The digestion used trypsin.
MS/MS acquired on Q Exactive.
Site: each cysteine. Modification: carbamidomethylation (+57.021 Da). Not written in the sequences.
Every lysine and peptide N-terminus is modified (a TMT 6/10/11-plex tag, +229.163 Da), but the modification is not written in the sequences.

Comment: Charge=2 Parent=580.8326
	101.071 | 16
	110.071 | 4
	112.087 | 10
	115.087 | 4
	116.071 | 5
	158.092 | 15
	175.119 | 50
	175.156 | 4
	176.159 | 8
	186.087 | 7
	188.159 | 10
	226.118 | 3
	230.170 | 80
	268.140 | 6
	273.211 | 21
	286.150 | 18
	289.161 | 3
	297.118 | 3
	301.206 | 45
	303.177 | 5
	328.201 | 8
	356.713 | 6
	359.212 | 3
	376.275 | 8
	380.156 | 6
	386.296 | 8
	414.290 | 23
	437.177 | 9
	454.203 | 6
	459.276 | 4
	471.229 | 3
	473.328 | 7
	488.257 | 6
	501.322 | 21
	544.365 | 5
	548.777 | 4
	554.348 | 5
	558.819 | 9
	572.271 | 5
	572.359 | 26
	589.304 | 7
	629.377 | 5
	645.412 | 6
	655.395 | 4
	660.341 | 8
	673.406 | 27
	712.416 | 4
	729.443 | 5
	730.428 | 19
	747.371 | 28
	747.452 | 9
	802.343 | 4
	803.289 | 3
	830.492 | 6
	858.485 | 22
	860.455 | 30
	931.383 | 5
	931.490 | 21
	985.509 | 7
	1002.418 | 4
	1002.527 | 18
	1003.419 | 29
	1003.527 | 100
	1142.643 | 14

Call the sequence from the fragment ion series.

In neutral form, the 2+ precursor at m/z 580.8326 has a mass of 1159.651 Da.

With water plus a proton (19.018) as the starting point, the y ladder from the C-terminus reads:
y1 175.119: +156.101 = R
y2 303.177: +128.058 = Q
y4 488.257: +185.080 = a gap consistent with A + N, or G + Q
y5 589.304: +101.047 = T
y6 660.341: +71.037 = A
y7 747.371: +87.030 = S
y8 860.455: +113.084 = L/I
Subtract the last y ion from the whole peptide (MH+): 300.20 = A with the terminal +229.16

With a proton (1.007) as the starting point, the b ladder from the N-terminus reads:
b1 301.206: +300.199 = A with the terminal +229.16
b2 414.290: +113.084 = L/I
b3 501.322: +87.032 = S
b4 572.359: +71.037 = A
b5 673.406: +101.047 = T
b6 730.428: +57.022 = G
b7 858.485: +128.057 = Q
Last b ion to whole peptide (MH+, less water): 284.16 = a gap consistent with Q + R

ALSATGQQR, calculated mass 1159.651 Da, is the peptide that was matched. The steps do not tell L from I, so the letters chosen there are not shown by the ladders.

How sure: high, 99%
Identified fragments:
230.17	whole tag
175.12	y1
301.21	b1
860.46	y8
747.37	y7
673.41	b5
572.36	b4
414.29	b2
858.49	b7
501.32	b3
273.21	a1
730.43	b6
286.15	y2-NH3
101.07	Q immonium
158.09	y1-NH3
112.09	R-NH3 immonium
660.34	y6
386.30	a2
473.33	a3
186.09	int(GQ)
589.30	y5
488.26	y4
830.49	a7
645.41	a5
544.37	a4
303.18	y2
554.35	b4-H2O
712.42	b6-H2O
655.40	b5-H2O
471.23	y4-NH3